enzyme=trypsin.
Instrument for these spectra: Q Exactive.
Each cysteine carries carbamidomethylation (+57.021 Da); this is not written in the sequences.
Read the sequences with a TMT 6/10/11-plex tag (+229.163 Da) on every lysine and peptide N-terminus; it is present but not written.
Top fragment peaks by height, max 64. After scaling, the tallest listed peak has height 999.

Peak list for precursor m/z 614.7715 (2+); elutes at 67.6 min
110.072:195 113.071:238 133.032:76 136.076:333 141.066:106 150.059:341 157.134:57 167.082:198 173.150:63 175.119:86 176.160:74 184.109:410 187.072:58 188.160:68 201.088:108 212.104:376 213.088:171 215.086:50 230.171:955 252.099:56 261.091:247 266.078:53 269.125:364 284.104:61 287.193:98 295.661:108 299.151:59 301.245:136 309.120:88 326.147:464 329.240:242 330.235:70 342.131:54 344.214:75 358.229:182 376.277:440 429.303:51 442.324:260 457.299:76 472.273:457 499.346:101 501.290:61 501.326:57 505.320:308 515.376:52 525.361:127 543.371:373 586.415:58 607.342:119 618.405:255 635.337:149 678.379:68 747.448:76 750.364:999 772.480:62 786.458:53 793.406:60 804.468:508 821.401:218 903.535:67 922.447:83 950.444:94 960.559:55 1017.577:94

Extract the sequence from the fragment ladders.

Precursor m/z 614.7715, charge 2+, neutral mass 1227.528 Da.

b ions read from the N-terminal end; the starting point is a proton (1.007):
b1 287.193: +286.186 = G with the terminal +229.16
b2 358.229: +71.036 = A
b3 472.273: +114.044 = N
b4 635.337: +163.064 = Y
b5 750.364: +115.027 = D
b6 821.401: +71.037 = A
b7 950.444: +129.043 = E
Last b ion to MH+ minus water: 260.08 = a gap consistent with E + M

Putting the steps together: GANYDAE[260.08 Da]. This is not a full sequence.

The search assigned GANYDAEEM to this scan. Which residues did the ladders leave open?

- EM: calculated 260.083, observed 260.08
Whole peptide: calculated 1227.528 Da, measured 1227.528.

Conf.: almost certain, 99%
Identified fragments: y1 (150.059), b1 (287.193), b2 (358.229), b3 (472.273), b4 (635.337), b5 (750.364), b6 (821.401), b7 (950.444), y2-H2O (261.091), a2 (330.235), a4 (607.342), a6 (793.406), a7 (922.447), imm Y (136.076), intact tag (230.171)